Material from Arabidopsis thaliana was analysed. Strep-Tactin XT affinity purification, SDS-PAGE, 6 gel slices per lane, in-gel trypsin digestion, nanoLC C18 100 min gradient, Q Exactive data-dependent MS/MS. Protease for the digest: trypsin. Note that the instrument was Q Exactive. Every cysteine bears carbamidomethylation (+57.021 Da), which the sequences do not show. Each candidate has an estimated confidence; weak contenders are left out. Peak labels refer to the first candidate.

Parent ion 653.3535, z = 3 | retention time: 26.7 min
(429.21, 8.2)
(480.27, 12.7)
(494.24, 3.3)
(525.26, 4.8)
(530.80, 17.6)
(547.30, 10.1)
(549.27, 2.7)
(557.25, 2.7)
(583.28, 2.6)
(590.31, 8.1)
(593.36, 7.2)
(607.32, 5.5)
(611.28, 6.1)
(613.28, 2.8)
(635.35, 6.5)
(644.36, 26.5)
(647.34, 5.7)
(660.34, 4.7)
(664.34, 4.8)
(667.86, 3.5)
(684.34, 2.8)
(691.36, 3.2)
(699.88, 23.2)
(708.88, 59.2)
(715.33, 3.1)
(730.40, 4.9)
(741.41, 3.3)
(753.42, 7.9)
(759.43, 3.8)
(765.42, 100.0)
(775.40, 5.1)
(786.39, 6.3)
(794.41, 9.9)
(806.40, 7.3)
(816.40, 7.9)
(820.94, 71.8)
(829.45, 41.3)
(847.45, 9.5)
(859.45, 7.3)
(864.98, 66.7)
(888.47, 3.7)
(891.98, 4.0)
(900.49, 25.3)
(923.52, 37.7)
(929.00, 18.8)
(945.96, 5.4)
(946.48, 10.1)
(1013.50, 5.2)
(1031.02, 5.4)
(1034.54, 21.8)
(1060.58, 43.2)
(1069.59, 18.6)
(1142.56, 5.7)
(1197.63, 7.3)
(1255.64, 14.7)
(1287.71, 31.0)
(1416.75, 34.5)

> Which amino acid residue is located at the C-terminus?
Residue: lysine (K).

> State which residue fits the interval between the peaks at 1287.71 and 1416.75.
They sit 129.04 apart, and that matches glutamate (E) (residue mass 129.04).

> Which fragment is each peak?
y6 753.42 | y8 +GL 923.52 | y9 +H 1060.58 | y9++ 530.80 | y12 +GGI 1287.71 | y12++ 644.36 | y13 +E 1416.75 | y13++ 708.88 | y14++ +I 765.42 | y15++ +Q 829.45 | y16++ +A 864.98 | y17++ +A 900.49 | y18++ +G 929.00 | b5 429.21 | y12-H2O++ 635.35 | y13-H2O++ 699.88 | y15-NH3++ 820.94 | y17-NH3++ 891.98 | b6-NH3 525.26 | parent-H2O+++ 647.34

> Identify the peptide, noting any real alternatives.
TGAAQIEGGIHGLVSYEKK - 99%

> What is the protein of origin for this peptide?
Inosine-5'-monophosphate dehydrogenase 2 (At1g16350, Q9SA34), residues 482 to 500; the same sequence is also encoded elsewhere (other genes: 1).